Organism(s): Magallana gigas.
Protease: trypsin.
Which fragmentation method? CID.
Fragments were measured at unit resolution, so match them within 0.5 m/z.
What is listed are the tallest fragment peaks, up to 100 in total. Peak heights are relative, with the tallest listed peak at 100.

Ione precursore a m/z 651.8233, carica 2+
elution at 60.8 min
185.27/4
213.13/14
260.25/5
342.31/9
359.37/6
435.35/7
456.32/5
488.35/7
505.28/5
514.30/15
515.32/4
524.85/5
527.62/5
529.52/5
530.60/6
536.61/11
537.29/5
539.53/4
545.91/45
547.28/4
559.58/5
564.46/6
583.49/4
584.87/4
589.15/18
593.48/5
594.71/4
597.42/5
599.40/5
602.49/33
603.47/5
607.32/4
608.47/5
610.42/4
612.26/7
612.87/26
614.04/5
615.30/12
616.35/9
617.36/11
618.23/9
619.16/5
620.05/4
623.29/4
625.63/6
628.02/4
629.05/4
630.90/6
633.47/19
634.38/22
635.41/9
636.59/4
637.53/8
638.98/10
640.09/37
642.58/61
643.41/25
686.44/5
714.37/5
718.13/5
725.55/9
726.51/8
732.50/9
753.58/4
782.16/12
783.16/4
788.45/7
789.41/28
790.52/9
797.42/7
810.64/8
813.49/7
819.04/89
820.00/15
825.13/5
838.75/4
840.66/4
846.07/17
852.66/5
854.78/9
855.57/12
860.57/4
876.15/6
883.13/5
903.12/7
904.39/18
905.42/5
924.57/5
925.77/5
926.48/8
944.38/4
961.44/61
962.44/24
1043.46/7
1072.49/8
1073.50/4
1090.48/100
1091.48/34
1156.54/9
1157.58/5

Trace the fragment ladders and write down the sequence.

The neutral mass calculated from the precursor m/z 651.8233 and charge 2+ is 1301.632 Da.

y ions read from the C-terminal end; the starting point is water plus a proton (19.018):
y2 260.25: +241.23 = maybe K/Q + L/I; order not shown
y3 359.37: +99.12 = V
y4 488.35: +128.98 = E
y5 617.36: +129.01 = E
y6 732.50: +115.14 = D
y7 789.41: +56.91 = G
y8 904.39: +114.98 = D
y9 961.44: +57.05 = G
y10 1090.48: +129.04 = E
Final y -> MH+: 212.16 = maybe D + P, or L/I + V; order not shown

b ions read from the N-terminal end; the starting point is a proton (1.007):
b2 213.13: +212.12 = maybe D + P, or L/I + V; order not shown
b(n) 514.30: +301.17 = maybe D + W; order not shown
b(n) 686.44: +172.14 = maybe A + T, or D + G; order not shown
b(n) 1043.46: +357.02 = a gap, left open
b(n) 1156.54: +113.08 = L/I
Going from the last b ion to the whole peptide (MH+ minus water): 128.09 = K/Q

Result: [gap 212.12]EGDGDEEVL(K/Q), incomplete where a mass is shown. Any L could be I.

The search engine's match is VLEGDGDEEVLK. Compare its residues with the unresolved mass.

VL weighs 212.152, for the gap of 212.12.
Total: 1301.635 Da calculated, 1301.632 Da from the precursor.

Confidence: firm, 99%
Assigned peaks: 213.13 [b2] | 260.25 [y2] | 342.31 [b3 or y3-NH3] | 359.37 [y3] | 488.35 [y4] | 514.30 [b5] | 515.32 [b5 13C] | 545.91 [y10^2] | 599.40 [y5-H2O] | 602.49 [y11^2] | 617.36 [y5] | 642.58 [prec-H2O^2] | 686.44 [b7] | 714.37 [y6-H2O] | 732.50 [y6] | 789.41 [y7] | 790.52 [y7 13C] | 797.42 [b8-H2O] | 904.39 [y8] | 905.42 [y8 13C] | 961.44 [y9] | 962.44 [y9 13C] | 1043.46 [b10] | 1072.49 [y10-H2O] | 1090.48 [y10] | 1091.48 [y10 13C] | 1156.54 [b11] | 1157.58 [b11 13C]